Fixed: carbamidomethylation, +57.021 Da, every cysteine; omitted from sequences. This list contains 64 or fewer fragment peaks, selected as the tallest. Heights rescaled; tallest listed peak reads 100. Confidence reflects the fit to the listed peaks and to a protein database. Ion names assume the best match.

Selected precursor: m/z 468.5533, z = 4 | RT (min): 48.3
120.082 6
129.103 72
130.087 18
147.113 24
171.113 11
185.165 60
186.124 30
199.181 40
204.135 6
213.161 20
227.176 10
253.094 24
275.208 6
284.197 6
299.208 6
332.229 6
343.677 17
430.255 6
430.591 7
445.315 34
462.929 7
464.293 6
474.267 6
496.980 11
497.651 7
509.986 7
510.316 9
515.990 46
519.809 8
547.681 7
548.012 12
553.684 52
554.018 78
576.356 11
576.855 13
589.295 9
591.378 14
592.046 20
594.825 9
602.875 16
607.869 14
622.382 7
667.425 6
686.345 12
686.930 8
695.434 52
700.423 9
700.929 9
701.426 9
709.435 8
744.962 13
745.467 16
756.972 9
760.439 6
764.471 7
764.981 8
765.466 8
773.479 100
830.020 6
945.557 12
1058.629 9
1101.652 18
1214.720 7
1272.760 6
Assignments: 147.113 y1 +K; 275.208 y2 +K; 332.229 y3 +G; 445.315 y4 +L; 602.875 y10^2+; 695.434 y12^2+ +GK; 744.962 y13^2+ +V; 496.980 y13^3+; 773.479 y14^2+ +G; 515.990 y14^3+; 830.020 y15^2+ +I; 553.684 y15^3+; 591.378 y16^3+ +L; 213.161 b2 +VL; 129.103 y1-H2O; 130.087 y1-NH3; 764.471 y14-H2O^2+; 185.165 a2; 464.293 p-NH3^4+; 171.113 int IG; 186.124 int GK; 199.181 int LI-CO; 227.176 int LI; 284.197 int LIG; 299.208 int GKL; 554.018 y15^3+ isotope; 745.467 y13^2+ isotope
Proposed peptide: VLIGVGKLLRVYDLGKK (0.99)
Mods: none
Chemical formula: C88H155N23O21
Calculated monoisotopic mass: 1870.1768 Da
Source protein: Splicing factor 3B subunit 3 (SF3B3, Q15393)
Location: 959-975
Species: Homo sapiens
Precursor neutral mass: 1870.184 Da
Order taken from the database: G6-K7, L8-D13

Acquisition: Taxonomy: Homo sapiens. Protease used: trypsin. The fragmentation method was HCD.